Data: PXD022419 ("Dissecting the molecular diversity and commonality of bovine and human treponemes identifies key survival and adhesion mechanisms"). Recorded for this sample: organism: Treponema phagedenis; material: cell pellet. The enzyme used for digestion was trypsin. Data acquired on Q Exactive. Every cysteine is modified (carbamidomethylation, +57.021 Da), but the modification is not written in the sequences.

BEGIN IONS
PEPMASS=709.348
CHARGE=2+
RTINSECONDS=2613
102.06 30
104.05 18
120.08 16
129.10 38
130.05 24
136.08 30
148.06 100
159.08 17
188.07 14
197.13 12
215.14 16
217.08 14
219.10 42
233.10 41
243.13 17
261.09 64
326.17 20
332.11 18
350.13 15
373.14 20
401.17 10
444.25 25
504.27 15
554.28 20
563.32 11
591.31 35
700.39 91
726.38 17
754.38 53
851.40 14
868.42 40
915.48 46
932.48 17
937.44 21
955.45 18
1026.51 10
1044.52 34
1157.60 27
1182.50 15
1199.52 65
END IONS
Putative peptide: MEIESQPVELDK (prob. 0.90)
Modifications: none
Calculated mass: 1416.6806 Da
Bonds covered: 5 of 11
Protein: Chaperone protein ClpB (clpB, A0AAE6ITN5)
Neutral mass: 1416.681 Da
Ion assignments:
y6	700.39
b2	261.09
y8	915.48
a2	233.10
y1-H2O	129.10
y9	1044.52
immonium E	102.06
y10	1157.60
internal PVE	326.17
internal PVELD	554.28
immonium M	104.05
y4	504.27
y9-H2O	1026.51
Further peaks fit a co-eluting peptide: KLSDFYNSEDAE (2+, m/z 709.31): y1 148.06, y2 219.10, b4 444.25, b5 591.31, b6 754.38, b7 868.42, b8 955.45, b10 1199.52